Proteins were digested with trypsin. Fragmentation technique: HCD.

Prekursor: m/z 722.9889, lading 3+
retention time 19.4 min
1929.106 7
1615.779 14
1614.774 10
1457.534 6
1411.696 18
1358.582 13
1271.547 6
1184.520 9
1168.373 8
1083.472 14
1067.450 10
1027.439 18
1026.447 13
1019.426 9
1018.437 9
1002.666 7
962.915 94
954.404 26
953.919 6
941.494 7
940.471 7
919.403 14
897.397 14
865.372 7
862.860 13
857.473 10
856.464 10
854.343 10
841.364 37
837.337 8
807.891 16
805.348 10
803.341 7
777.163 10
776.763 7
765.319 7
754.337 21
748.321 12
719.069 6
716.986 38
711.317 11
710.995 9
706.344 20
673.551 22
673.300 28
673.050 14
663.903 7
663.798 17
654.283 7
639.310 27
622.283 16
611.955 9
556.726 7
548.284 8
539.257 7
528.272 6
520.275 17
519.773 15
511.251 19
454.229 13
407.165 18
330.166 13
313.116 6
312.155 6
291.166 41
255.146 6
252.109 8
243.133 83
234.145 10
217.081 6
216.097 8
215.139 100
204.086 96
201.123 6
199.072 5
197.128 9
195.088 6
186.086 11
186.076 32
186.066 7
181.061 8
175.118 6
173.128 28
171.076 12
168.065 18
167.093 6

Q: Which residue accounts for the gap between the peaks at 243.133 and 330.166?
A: Delta = 87.033; match: serine (S) (residue mass 87.032).

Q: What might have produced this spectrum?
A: LESIDNHSSTGGQSDQGYGSK
Posterior probability: 99%

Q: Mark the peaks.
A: y2 at 234.145, y3 at 291.166, y4 at 454.229, y5 at 511.251, y6 at 639.310, y7 at 754.337, y8 at 841.364, y10 at 1026.447, y11 at 1083.472, y12 at 1184.520, y13 at 1271.547, y14 at 1358.582, y15 2+ at 748.321, y16 2+ at 805.348, y17 2+ at 862.860, y18 2+ at 919.403, y19 2+ at 962.915, y20 2+ at 1027.439, b2 at 243.133, b3 at 330.166, b13 2+ at 663.798, y6-NH3 at 622.283, y17-NH3 2+ at 854.343, y19-H2O 2+ at 953.919, y19-NH3 2+ at 954.404, y20-H2O 2+ at 1018.437, b3-H2O at 312.155, a2 at 215.139, precursor-H2O 3+ at 716.986, SI-CO internal at 173.128, GQ internal at 186.086, ES-H2O internal at 199.072, SI internal at 201.123, QS internal at 216.097, ES internal at 217.081, NH internal at 252.109

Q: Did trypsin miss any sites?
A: No missed cleavages.

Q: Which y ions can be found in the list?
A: y2, y3, y4, y5, y6, y7, y8, y10, y11, y12, y13, y14, y15, y16, y17, y18, y19 and y20.

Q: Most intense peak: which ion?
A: m/z 215.139 corresponds to a2, i.e. the first 2 residues (LE), charge 1+, minus CO.